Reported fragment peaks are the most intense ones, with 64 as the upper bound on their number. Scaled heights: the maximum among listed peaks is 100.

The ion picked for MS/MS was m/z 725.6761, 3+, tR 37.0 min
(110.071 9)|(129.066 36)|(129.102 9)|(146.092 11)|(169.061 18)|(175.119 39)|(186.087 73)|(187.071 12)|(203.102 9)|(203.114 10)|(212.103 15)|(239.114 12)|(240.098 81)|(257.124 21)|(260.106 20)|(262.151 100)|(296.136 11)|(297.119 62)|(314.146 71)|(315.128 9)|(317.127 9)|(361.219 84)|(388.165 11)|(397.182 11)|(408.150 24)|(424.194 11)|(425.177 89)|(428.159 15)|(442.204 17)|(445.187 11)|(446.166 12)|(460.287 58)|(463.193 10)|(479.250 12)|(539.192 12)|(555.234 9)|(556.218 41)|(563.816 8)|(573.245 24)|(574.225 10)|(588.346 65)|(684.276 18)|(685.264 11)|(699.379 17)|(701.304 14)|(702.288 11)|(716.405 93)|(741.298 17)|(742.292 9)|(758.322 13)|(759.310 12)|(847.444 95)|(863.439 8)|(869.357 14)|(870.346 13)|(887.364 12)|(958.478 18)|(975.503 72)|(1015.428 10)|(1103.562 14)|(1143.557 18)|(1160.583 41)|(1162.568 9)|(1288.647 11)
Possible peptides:
1) QQGQMQGQ[Deamidated]QGQQMQQVVSR 40%
2) QQGQMQ[Deamidated]GQQGQQMQQVVSR 40%
3) QQGQMQGQQGQQMQQVVSR selected as M+1 15%
Protein match: Bifunctional inhibitor/plant lipid transfer protein/seed storage helical domain-containing protein (HID58_001665, A0ABQ8EK46)
Residues: 133-151
Protein's organism: Brassica napus
Fragment assignments (first sequence): y1 175.119; int QG 186.087; int GQ[Deamidated] 187.071; b2-H2O 239.114; b2-NH3 240.098; b2 257.124; int QM 260.106; y2 262.151; b3-H2O 296.136; b3-NH3 297.119; b3 314.146; int QGQ[Deamidated] 315.128; int GQM 317.127; y3 361.219; int QMQ 388.165; b4-H2O 424.194; b4-NH3 425.177; b4 442.204; int QGQM 445.187; y4 460.287; y8-H2O²⁺ 479.250; b5-H2O 555.234; b5-NH3 556.218; b5 573.245; y5 588.346; b6-NH3 684.276; y6-NH3 699.379; b6 701.304; y6 716.405; b7-NH3 741.298; b7 758.322; y7 847.444; b8-H2O 869.357; b8-NH3 870.346; b8 887.364; y8-NH3 958.478; y8 975.503; b9 1015.428; y9 1103.562; y10-NH3 1143.557; y10 1160.583; y11 1288.647

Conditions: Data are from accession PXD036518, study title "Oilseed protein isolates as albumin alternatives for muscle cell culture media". Experimental condition: organism: Brassica napus; material: rapeseed protein isolate; extract: alkaline extraction, acid precipitation, soluble at pH 7.2, ultrafiltration 3 kDa. Enzyme used for proteolysis: trypsin. How were the spectra acquired? On Orbitrap Exploris 480, using HCD.